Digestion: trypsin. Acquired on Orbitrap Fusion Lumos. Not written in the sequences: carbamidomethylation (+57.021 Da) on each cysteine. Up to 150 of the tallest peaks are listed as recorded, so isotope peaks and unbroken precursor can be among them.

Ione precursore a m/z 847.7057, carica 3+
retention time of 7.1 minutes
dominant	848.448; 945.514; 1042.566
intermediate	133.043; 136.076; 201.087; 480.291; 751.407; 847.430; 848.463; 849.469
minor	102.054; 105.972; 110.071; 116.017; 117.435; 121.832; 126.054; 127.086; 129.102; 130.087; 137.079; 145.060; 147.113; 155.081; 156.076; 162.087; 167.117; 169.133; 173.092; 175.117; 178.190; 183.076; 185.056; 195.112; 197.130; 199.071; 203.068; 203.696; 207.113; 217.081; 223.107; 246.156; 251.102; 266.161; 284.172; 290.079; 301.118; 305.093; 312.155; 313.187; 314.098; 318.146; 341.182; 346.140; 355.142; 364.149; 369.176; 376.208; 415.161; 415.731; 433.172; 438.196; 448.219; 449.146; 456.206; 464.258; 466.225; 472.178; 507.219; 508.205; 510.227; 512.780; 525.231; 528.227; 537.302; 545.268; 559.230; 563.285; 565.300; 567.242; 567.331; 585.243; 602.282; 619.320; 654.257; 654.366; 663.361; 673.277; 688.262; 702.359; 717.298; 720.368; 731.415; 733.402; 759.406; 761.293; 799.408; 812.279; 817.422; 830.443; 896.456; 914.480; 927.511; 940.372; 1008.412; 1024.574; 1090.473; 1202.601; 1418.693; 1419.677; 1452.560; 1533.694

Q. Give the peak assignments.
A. [(102.054, "a1"), (110.071, "Imm-H"), (127.086, "int GP-CO"), (129.102, "y1-H2O"), (130.087, "y1-NH3"), (133.043, "Imm-C(cam)"), (136.076, "Imm-Y"), (137.079, "Imm-Y isotope"), (145.060, "int SG"), (147.113, "y1"), (155.081, "int GP"), (167.117, "int PP-CO"), (169.133, "int PV-CO"), (173.092, "a2"), (183.076, "b2-H2O"), (185.056, "int DS-H2O"), (195.112, "int PP"), (197.130, "int PV"), (199.071, "int SE-H2O"), (201.087, "b2"), (203.068, "int DS"), (217.081, "int SE"), (223.107, "int YS-CO"), (251.102, "int YS"), (266.161, "y2-H2O"), (284.172, "y2"), (290.079, "int EC"), (305.093, "int SGC"), (312.155, "int PVD"), (341.182, "int SGPV"), (346.140, "b3-H2O"), (355.142, "int CPP"), (364.149, "b3"), (369.176, "int GPVD"), (376.208, "y7++"), (415.731, "y8-H2O++"), (433.172, "b4-H2O"), (464.258, "y9-H2O++"), (480.291, "y4"), (508.205, "b5"), (512.780, "y10-H2O++"), (528.227, "int PVDSE"), (563.285, "int PPPPSS"), (565.300, "int PPSSPV"), (567.331, "y5"), (654.366, "y6"), (688.262, "int PVDSEC"), (733.402, "y7-H2O"), (751.407, "y7"), (812.279, "b8"), (830.443, "y8-H2O"), (927.511, "y9-H2O"), (945.514, "y9"), (1008.412, "b10"), (1024.574, "y10-H2O"), (1042.566, "y10"), (1202.601, "y11"), (1418.693, "y13"), (1533.694, "y14")]

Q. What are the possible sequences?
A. EAYSGCSGPVDSECPPPPSSPVHK
Reliability: confident

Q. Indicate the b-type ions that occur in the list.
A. b2, b3, b5, b8 and b10.

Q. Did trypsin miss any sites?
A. Count: 0.